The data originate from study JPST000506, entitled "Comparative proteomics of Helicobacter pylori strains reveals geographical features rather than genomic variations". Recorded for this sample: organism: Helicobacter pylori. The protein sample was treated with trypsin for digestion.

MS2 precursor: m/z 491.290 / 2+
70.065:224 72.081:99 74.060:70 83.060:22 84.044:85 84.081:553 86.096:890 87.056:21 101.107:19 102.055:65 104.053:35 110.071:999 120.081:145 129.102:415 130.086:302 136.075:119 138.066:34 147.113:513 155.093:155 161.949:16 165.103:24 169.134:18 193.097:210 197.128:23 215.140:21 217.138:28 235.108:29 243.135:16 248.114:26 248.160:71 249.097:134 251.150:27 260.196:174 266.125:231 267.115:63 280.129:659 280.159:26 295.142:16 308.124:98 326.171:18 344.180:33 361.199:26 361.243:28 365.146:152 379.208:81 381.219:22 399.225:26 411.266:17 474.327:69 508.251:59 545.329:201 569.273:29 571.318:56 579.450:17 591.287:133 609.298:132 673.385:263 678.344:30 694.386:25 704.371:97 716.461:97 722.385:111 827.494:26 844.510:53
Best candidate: HQIETLLK - tentative / HQIETILK - tentative
Neutral mass: 980.565 Da
Ions assigned (best match): y1 (147.113); y2 (260.196); y4 (474.327); y6 (716.461); y7 (844.510); b2 (266.125); b3 (379.208); b4 (508.251); b5 (609.298); b6 (722.385); y1-H2O (129.102); y1-NH3 (130.086); y7-NH3 (827.494); b2-H2O (248.114); b2-NH3 (249.097); b3-H2O (361.199); b5-H2O (591.287); b6-H2O (704.371); a6 (694.386); int(TL-H2O) (197.128); int(TL) (215.140); int(IE) (243.135); int(IET-H2O) (326.171); int(IET) (344.180); imm T (74.060); imm E-H2O (84.044); imm K-NH3 (84.081); imm L/I (86.096); imm K (101.107); imm E (102.055); imm H (110.071)